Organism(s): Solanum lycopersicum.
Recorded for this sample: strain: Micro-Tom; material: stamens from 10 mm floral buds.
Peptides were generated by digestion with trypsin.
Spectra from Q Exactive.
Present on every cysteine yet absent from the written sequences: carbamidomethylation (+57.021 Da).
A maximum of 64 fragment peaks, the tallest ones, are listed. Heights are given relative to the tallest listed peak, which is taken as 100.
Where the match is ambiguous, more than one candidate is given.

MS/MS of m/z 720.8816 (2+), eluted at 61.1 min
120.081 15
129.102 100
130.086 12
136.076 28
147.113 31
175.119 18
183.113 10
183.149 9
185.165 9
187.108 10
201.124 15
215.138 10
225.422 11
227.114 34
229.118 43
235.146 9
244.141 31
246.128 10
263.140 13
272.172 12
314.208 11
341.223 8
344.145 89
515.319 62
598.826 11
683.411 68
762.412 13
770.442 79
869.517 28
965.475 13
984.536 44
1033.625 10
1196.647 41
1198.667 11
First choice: LDDLDVSPAPSALK, very strong
Monoisotopic mass: 1439.7508 Da; Mass error: -1.5 ppm; Matched intensity: 65%; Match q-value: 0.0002; Source protein: Uncharacterized protein (A0A3Q7F6H5); Taxon: Solanum lycopersicum; Measured neutral mass: 1439.749 Da; Order taken from the database: L1-D2, P8-A9, P10-L13
What each peak is: y1-H2O 129.102 | y1-NH3 130.086 | y1 147.113 | int. VS 187.108 | a2 201.124 | b2 229.118 | y3-NH3 314.208 | b3 344.145 | y5 515.319 | y7 683.411 | y8 770.442 | y9 869.517 | y10 984.536